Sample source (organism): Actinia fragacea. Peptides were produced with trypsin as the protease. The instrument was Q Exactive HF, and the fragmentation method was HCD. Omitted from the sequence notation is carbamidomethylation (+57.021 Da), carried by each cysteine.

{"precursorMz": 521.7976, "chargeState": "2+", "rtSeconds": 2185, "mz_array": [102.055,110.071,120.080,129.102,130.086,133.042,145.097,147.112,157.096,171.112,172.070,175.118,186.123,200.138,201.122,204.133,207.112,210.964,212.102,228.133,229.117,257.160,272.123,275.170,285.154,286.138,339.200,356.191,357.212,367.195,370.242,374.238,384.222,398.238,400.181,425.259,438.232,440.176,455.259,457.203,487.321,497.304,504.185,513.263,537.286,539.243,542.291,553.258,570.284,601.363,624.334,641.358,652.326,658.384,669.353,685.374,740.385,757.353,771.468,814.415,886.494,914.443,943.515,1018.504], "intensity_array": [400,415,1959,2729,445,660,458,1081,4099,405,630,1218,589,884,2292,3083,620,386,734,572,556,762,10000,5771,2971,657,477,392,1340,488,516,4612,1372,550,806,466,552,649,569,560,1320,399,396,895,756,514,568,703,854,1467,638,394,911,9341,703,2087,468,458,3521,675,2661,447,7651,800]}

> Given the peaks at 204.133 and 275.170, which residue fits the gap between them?
Peak-to-peak difference 71.037; matches alanine (A), residue mass 71.037.

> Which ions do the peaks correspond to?
272.12	b3
658.38	y7
943.52	y10
275.17	y3
374.24	y4
157.10	b2
771.47	y8
204.13	y2
285.15	internal LGN
129.10	a2
886.49	y9
201.12	internal DL-CO
601.36	y6
384.22	internal GNIV
357.21	y4-NH3
487.32	y5
147.11	y1
652.33	b7-NH3
200.14	internal NI-CO
400.18	internal DLGN
257.16	y3-H2O
669.35	b7
286.14	internal GDL
172.07	internal GN
186.12	y2-H2O
228.13	internal NI
229.12	internal DL
398.24	internal LGNI
539.24	b6-NH3
367.20	b4-H2O
130.09	y1-NH3
171.11	internal LG
641.36	y7-NH3

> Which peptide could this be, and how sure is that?
VGDLGNIVAGK, probability 99%

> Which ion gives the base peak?
The ion at m/z 272.123 is b3, corresponding to the first 3 residues (VGD), charge 1+.

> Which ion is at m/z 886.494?
That peak, m/z 886.494, is y9: the last 9 residues (DLGNIVAGK), charge 1+.

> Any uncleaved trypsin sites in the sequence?
Missed cleavages: none.